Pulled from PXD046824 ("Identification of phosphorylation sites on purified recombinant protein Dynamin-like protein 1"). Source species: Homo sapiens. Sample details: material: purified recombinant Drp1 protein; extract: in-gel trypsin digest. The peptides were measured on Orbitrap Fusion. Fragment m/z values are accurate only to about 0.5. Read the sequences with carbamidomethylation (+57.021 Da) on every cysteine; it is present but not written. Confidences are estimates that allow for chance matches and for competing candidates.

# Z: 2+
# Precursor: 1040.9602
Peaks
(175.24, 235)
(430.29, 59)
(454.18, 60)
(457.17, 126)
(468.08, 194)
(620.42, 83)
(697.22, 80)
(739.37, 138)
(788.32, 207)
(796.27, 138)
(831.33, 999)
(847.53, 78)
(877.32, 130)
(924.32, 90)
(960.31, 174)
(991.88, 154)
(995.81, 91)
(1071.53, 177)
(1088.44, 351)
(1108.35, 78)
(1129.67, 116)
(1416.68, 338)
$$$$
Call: no peptide assigned